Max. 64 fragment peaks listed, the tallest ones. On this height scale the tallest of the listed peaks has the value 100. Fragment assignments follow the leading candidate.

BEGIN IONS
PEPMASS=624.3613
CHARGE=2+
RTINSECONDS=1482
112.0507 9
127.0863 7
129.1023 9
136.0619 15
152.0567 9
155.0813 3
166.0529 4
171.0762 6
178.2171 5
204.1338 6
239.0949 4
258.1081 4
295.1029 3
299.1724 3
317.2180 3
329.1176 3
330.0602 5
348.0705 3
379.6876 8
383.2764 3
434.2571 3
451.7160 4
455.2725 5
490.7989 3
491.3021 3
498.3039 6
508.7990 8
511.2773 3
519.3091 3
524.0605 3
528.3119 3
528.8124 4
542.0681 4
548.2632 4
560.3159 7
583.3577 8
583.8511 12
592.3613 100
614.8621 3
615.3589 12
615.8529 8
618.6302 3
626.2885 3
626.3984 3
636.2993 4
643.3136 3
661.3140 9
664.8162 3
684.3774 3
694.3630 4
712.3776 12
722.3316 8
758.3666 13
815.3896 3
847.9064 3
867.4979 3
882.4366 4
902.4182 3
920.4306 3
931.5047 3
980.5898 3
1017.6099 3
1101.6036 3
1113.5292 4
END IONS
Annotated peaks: 129.1023 -> y1-H2O, 204.1338 -> y2, 317.2180 -> y3, 383.2764 -> b3, 498.3039 -> b4, 511.2773 -> y9^2+, 592.3613 -> parent-CH4SO^2+, 615.3589 -> parent-H2O^2+, 615.8529 -> parent-NH3^2+, 626.3984 -> b5, 931.5047 -> b8, 980.5898 -> b9-CH4SO, 1101.6036 -> b10
First choice: IIRDKGTM(ox)LGK
Probability: 90%
Elemental formula: C53H98N16O16S
Precursor mass error: +1.0 ppm
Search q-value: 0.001
Measured neutral mass: 1246.708 Da
Order not shown by the fragments: G6-M8

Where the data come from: The origin of the sample is Homo sapiens. Recorded for this sample: extract: HLA-I bound peptides (immunoprecipitation). Sample preparation did not include digestion with a protease. Measured on Orbitrap Fusion Lumos (HCD).